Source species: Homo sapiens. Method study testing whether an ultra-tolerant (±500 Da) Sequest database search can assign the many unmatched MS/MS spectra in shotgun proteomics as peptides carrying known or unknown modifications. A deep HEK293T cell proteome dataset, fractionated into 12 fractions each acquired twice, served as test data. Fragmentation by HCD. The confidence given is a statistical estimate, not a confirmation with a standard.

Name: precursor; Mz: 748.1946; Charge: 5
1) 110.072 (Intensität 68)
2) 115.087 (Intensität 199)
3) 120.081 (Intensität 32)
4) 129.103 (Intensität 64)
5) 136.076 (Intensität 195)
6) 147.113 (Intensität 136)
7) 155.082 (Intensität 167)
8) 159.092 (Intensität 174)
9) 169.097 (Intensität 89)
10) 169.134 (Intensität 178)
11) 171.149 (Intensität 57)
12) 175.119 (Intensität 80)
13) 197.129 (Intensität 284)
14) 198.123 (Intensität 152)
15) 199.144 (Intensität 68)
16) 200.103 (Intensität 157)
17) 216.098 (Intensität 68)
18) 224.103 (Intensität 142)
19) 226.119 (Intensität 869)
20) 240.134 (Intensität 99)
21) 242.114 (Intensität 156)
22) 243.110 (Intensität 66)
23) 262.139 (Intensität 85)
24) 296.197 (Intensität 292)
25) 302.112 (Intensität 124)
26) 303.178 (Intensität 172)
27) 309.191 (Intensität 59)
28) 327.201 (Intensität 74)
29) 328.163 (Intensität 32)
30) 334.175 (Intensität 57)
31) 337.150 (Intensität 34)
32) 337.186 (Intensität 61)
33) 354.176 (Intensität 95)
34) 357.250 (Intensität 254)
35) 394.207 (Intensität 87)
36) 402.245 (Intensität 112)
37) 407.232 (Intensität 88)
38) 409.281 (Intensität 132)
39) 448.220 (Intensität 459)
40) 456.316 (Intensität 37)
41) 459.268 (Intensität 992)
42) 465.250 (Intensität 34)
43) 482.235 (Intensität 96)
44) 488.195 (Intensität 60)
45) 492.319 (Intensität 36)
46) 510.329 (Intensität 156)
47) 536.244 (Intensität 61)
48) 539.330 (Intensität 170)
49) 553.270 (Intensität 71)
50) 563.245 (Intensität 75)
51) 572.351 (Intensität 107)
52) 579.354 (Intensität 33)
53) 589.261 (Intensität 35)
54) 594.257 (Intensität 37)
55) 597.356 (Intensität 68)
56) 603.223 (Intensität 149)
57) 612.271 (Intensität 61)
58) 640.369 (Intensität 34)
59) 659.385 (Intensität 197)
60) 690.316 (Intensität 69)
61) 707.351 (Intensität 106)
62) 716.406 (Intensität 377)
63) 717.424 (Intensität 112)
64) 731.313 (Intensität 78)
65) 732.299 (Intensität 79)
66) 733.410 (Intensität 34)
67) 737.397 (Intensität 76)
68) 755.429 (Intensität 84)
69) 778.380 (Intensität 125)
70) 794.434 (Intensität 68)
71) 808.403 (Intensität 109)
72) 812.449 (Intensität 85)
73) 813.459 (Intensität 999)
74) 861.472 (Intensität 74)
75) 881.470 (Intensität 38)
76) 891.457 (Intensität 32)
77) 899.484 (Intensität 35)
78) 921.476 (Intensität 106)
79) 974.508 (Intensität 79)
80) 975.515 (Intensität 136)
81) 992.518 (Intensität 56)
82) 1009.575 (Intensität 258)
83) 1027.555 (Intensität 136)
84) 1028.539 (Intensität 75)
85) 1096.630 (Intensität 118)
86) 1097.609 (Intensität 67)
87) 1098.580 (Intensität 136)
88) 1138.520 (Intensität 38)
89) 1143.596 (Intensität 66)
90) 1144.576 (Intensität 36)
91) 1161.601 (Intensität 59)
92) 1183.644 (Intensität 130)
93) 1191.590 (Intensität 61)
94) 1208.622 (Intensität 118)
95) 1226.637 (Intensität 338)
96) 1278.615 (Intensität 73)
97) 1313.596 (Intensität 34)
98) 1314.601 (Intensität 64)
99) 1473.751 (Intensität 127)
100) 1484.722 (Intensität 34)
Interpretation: PVVLTSGTGSQAQPQPAANQALAAGTHSSPVPGSIGVAGR
Match confidence: confident
Elemental formula: C159H262N50O54; Mass error: +2.0 ppm; Intensity explained: 63%; Protein's organism: Homo sapiens; Observed mass: 3735.937 Da; Stretches of unproven order: P1-V2, G7-T8, Q11-A12, P14-Q15, P16-H27, P30-V31, A38-G39
Fragment matches:
110.072 → Imm-H
155.082 → internal-PG
169.097 → internal-PA
169.134 → a2
171.149 → internal-VV-CO
175.119 → y1
197.129 → b2
198.123 → internal-QP-CO
199.144 → internal-VV
200.103 → internal-QA
216.098 → internal-SQ
224.103 → internal-PGS-H2O
226.119 → internal-QP
240.134 → internal-PAA
242.114 → internal-PGS
243.110 → internal-NQ
296.197 → b3
303.178 → y3
327.201 → internal-ALAA
328.163 → internal-QAQ
354.176 → internal-QPQ
394.207 → internal-PQPA
402.245 → y4
407.232 → y9 2+
409.281 → b4
459.268 → y5
482.235 → internal-PAANQ
492.319 → b5-H2O
510.329 → b5
553.270 → internal-PAANQA
572.351 → y6
579.354 → b6-H2O
597.356 → b6
659.385 → y7
716.406 → y8
755.429 → b8
794.434 → b9-H2O
812.449 → b9
813.459 → y9
881.470 → b10-H2O
899.484 → b10
1009.575 → y11
1098.580 → b12
1143.596 → y25 2+
1183.644 → y13
1208.622 → b13-H2O
1226.637 → b13